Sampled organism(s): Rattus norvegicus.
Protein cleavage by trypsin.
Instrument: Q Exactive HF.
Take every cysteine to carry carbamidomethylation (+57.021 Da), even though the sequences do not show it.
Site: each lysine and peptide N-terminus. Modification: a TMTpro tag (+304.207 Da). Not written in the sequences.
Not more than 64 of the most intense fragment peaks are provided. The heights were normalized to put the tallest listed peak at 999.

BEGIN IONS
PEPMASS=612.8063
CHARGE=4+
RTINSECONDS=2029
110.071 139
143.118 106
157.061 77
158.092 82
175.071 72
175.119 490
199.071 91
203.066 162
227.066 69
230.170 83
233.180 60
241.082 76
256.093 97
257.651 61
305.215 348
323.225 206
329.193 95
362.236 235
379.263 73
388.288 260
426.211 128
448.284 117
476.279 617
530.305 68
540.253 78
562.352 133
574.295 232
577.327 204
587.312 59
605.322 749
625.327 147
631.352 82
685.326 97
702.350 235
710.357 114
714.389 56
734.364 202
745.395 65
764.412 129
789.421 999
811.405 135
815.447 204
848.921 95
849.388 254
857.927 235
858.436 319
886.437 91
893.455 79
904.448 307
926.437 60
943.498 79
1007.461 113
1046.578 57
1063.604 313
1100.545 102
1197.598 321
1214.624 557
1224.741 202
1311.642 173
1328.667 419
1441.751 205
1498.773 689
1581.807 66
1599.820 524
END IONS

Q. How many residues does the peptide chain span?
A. Length: 20 residues.

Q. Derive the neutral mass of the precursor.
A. It is 2447.196 Da, since (m/z − 1.00728) × 4 gives that value.

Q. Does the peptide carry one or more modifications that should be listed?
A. None to report.

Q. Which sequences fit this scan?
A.
- GNEEDTGLNPGRDSATNQIR: 99%

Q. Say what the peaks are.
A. 158.09 = y1-NH3 | 175.07 = internal-DS-CO | 175.12 = y1 | 203.07 = internal-DS | 305.22 = tag ion | 362.24 = b1 | 426.21 = internal-PGRD | 448.28 = a2 | 476.28 = b2 | 530.31 = y4 | 577.33 = a3 | 587.31 = b3-H2O | 605.32 = b3 | 631.35 = y5 | 734.36 = b4 | 789.42 = y7 | 848.92 = y16-H2O++ | 849.39 = b5 | 857.93 = y16++ | 858.44 = y16++ iso1 | 886.44 = y8-H2O | 904.45 = y8 | 1007.46 = b7 | 1100.55 = y10-NH3 | 1197.60 = y11-NH3 | 1214.62 = y11 | 1311.64 = y12-NH3 | 1328.67 = y12 | 1441.75 = y13 | 1498.77 = y14 | 1581.81 = y15-H2O | 1599.82 = y15